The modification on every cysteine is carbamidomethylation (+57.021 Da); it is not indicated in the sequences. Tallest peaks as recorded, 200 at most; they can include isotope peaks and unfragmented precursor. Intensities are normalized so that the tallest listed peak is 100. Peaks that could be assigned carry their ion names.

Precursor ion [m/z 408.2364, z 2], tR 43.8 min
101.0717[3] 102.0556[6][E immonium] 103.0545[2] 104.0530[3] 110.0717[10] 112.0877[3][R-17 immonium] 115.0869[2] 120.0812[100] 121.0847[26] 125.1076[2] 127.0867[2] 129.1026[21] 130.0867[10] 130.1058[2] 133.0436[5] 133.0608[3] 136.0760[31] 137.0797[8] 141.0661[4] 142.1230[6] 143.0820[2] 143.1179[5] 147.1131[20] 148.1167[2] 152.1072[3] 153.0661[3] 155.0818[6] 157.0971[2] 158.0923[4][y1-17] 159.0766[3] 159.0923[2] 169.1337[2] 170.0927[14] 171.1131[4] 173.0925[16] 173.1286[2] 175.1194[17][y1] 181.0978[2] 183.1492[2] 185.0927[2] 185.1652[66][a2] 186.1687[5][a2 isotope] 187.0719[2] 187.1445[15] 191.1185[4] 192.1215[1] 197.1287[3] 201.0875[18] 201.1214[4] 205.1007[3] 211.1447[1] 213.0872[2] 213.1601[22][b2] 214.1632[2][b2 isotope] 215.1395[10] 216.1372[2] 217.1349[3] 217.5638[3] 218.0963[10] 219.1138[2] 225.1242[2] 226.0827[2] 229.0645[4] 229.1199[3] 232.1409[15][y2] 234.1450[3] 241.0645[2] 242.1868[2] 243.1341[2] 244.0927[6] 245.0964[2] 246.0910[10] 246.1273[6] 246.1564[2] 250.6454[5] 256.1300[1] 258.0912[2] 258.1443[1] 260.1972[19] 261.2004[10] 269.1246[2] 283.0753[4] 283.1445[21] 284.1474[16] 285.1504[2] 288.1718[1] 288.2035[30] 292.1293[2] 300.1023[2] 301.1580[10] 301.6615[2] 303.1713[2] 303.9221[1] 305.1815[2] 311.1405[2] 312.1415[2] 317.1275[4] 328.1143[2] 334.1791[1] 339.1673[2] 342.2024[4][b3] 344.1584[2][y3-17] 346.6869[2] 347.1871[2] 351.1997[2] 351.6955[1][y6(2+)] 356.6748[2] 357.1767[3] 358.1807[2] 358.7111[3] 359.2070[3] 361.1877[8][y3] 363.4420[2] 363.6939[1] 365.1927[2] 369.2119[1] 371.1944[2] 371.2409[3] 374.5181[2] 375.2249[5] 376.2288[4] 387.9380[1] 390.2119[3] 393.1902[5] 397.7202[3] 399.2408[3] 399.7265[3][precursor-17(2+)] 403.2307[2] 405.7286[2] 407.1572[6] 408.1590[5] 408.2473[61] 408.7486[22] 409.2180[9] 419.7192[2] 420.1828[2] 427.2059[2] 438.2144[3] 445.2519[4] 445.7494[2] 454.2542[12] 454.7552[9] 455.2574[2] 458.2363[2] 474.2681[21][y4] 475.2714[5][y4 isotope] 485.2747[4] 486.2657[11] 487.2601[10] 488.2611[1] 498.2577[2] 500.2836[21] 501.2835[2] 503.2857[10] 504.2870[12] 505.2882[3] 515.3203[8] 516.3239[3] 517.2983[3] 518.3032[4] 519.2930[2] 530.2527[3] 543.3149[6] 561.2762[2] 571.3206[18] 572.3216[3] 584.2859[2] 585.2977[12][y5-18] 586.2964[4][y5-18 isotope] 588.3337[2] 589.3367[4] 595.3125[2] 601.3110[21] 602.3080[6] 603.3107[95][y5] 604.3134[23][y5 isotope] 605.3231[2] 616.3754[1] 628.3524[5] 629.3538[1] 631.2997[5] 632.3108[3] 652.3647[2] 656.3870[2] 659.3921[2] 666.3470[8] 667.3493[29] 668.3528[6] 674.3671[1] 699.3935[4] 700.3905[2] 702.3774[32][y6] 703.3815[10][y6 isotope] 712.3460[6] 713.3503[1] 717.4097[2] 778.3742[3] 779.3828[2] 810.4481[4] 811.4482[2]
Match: IVELEGR, 0.90; or IVEDAIR, 0.05
More than one peptide fits the precursor and some of the fragments.
Precursor mass error: +4.1 ppm
Explained intensity: 25%
Backbone bonds with an ion: 6 of 6
Source protein: Golgi membrane protein 1 (Golm1, Q91XA2)
Position in protein: 46-52
Protein's organism: Mus musculus
Order taken from the database: none
Probable co-eluting peptide: NMAPDLR [z=2] - 246.0910 -> b2, 288.2035 -> y2, 317.1275 -> b3, 403.2307 -> y3, 500.2836 -> y4, 571.3206 -> y5

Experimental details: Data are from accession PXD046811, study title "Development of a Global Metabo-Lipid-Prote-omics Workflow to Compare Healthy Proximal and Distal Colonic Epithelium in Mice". The sample was taken from Mus musculus. Proteins were subjected to digestion with trypsin. Acquisition: HCD on Q Exactive HF-X.